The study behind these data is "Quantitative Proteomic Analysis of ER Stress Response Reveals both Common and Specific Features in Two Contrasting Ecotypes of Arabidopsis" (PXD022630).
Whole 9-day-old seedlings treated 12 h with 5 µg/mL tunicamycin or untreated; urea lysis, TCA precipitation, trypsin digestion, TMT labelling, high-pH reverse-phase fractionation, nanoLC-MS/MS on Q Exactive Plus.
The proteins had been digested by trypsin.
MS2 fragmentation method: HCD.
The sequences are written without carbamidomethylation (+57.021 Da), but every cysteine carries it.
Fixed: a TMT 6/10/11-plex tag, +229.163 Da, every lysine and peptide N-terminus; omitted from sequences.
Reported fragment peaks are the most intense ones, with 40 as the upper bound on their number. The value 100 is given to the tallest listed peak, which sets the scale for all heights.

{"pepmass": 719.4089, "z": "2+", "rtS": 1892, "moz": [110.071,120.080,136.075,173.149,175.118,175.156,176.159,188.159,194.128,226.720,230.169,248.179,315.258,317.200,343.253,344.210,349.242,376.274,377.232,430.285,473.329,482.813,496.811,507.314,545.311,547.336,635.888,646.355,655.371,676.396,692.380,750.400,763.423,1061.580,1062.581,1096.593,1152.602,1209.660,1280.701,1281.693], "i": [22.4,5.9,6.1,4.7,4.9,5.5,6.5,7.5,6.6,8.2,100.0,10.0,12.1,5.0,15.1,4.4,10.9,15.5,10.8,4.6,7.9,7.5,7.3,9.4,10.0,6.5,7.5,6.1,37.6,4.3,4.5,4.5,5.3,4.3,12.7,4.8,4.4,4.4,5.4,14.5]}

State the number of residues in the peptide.
Residue count: 8.

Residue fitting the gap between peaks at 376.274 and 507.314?
Delta = 131.040; match: methionine (M) (residue mass 131.040).

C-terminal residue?
Lysine, written K.

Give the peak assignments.
376.274: y1
507.314: y2
750.400: y4
1061.580: y7
377.232: b1
349.242: a1
547.336: a3
120.080: Imm-F
230.169: tag ion

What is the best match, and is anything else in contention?
1. FPTIQDMK (99%)

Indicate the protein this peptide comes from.
Protein LUTEIN DEFICIENT 5, chloroplastic (CYP97A3, Q93VK5), residues 415 to 422 (shared; other genes: 1).

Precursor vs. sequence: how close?
Calculated m/z 719.4124 implies an error of -4.9 ppm.

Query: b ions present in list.
b1.